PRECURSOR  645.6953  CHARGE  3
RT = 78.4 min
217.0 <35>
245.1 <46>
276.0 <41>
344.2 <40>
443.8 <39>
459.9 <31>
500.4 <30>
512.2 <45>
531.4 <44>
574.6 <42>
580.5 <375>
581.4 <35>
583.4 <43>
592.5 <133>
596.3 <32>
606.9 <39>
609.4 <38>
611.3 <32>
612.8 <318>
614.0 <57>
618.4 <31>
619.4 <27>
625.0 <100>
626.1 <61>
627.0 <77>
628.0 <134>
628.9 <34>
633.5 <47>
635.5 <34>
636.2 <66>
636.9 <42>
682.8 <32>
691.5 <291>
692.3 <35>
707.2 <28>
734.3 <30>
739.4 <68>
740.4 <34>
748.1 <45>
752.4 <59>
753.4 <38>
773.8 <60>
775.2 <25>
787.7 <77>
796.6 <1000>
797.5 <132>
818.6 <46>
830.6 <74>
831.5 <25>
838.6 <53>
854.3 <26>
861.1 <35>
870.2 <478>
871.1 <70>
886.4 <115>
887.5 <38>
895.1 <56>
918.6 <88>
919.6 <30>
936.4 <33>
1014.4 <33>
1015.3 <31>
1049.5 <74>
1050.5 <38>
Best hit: VPFPLPTPSIFNLDHIK, probability 0.99
PTMs: none; Calculated mass: 1934.0666 Da; Bond coverage: 9 of 16; Precursor neutral mass: 1934.064 Da
Identified fragments: b3 344.2; y4 512.2; y15^3 580.5; y10^2 592.5; y16^3 612.8; y12^2 691.5; b7-H2O 734.3; y6 739.4; y6 M+1 740.4; b7 752.4; y14^2 796.6; y15^2 870.2; y7 886.4; y7 M+1 887.5; y16^2 918.6; b9 936.4; b10 1049.5; b10 M+1 1050.5

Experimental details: Digestion of the proteins employed trypsin. For these spectra the fragmentation method was CID. Expect fragment mass errors of up to 0.5 m/z.